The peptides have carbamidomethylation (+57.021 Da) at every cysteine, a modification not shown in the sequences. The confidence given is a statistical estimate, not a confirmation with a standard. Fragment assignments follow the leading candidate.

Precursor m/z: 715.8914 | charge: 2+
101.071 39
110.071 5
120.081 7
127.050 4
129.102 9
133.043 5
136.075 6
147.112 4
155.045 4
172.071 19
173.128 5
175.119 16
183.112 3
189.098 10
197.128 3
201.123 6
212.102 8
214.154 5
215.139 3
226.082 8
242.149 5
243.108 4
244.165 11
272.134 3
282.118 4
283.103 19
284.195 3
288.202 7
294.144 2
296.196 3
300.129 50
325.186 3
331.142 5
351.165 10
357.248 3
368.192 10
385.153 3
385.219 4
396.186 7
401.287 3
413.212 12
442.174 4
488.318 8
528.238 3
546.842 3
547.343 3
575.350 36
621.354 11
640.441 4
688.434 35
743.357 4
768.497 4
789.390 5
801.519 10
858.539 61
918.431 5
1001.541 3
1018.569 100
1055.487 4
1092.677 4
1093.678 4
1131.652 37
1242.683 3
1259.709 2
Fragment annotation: 175.12 y1 +R | 288.20 y2 +I | 401.29 y3 +I | 488.32 y4 +S | 575.35 y5 +S | 688.43 y6 +I | 801.52 y7 +L | 858.54 y8 +G | 1018.57 y9 +C | 1131.65 y10 +L | 1259.71 y11 +Q | 172.07 b2 +GN | 300.13 b3 +Q | 413.21 b4 +L | 1001.54 y9-NH3 | 1242.68 y11-NH3 | 621.35 y11-H2O++ | 155.05 b2-NH3 | 282.12 b3-H2O | 283.10 b3-NH3 | 396.19 b4-NH3 | 272.13 a3 | 385.22 a4 | 173.13 internal IS-CO | 183.11 internal IS-H2O | 201.12 internal IS | 214.15 internal QL-CO | 242.15 internal QL | 243.11 internal NQ | 284.20 internal GLI | 331.14 internal LCG | 101.07 Imm-Q | 133.04 Imm-C(cam)
Peptide: GNQLCGLISSIIR [0.99]
Mods: only the fixed ones; Measured neutral mass: 1429.768 Da

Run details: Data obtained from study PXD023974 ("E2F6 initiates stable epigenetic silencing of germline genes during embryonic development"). Taxon: Mus musculus. Conditions of this sample: strain: E14TG2a embryonic stem cells; material: nuclear extract; genotype: control (no tagged E2F6); treatment: anti-HA immunoprecipitation. Recorded on Q Exactive Plus.